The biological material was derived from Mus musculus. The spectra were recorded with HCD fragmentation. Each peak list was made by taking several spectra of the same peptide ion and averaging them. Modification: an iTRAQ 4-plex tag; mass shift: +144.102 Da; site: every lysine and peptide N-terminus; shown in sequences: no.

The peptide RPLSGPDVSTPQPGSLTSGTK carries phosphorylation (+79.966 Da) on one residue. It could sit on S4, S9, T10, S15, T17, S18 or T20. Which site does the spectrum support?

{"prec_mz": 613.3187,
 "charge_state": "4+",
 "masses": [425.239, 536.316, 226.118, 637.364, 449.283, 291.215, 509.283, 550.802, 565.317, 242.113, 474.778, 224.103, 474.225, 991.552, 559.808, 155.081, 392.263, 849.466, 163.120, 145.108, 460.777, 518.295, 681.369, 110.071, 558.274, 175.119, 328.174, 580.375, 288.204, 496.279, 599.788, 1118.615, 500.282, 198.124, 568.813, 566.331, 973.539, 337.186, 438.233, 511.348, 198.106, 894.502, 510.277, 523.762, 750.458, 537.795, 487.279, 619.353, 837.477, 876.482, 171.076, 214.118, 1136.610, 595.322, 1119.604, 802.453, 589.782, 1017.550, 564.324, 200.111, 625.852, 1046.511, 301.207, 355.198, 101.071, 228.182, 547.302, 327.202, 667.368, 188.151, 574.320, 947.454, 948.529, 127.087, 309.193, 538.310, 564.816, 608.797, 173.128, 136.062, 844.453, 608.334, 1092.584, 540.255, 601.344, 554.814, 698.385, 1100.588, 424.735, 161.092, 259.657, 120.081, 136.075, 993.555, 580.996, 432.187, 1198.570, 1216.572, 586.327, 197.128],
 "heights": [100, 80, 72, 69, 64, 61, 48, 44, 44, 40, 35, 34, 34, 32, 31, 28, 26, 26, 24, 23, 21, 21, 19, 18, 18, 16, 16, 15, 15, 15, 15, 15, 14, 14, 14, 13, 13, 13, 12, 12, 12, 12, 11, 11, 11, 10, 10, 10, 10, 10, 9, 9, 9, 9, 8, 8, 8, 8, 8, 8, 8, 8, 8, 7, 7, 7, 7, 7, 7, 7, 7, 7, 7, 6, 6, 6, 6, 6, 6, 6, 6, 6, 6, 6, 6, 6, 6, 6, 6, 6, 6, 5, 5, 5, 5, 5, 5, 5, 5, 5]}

The modification is located at S4, i.e. RPLS[Phospho]GPDVSTPQPGSLTSGTK. The modification must be on S4, not on S9, to fit b7^2 at 474.225, b8^2 at 523.762 and b8 at 1046.511. Judged by b7^2 at 474.225, b8^2 at 523.762 and b8 at 1046.511, the fit is to S4 and not to T10. Localization to S4 is in line with b7^2 at 474.225, y9^2 at 496.279 and y9 at 991.552; localization to S15 is not.

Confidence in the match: 99%
Ions assigned: Q immonium (101.071), GP-CO internal (127.087), tag ion (145.108), GP internal (155.081), PQ-CO internal (198.124), PGS-H2O internal (224.103), PQ internal (226.118), PGS internal (242.113), y4-H2O^2 (259.657), y1 (291.215), b1 (301.207), PGSL internal (355.198), y2 (392.263), b7-H3PO4^2 (425.239), y3 (449.283), b7^2 (474.225), b8-H3PO4^2 (474.778), y9-H2O^2 (487.279), y9^2 (496.279), b3 (511.348), b8^2 (523.762), y4 (536.316), b9-H2O^2 (558.274), b10-H3PO4^2 (568.813), b4-H3PO4 (580.375), y5-H2O (619.353), y5 (637.364), b12-H3PO4^2 (681.369), y6 (750.458), y7 (837.477), b7-H3PO4 (849.466), y8-H2O (876.482), y8 (894.502), b7 (947.454), b8-H3PO4 (948.529), y9-H2O (973.539), y9 (991.552), b8 (1046.511), y10 (1119.604), b10-H3PO4 (1136.610), b10-H2O (1216.572)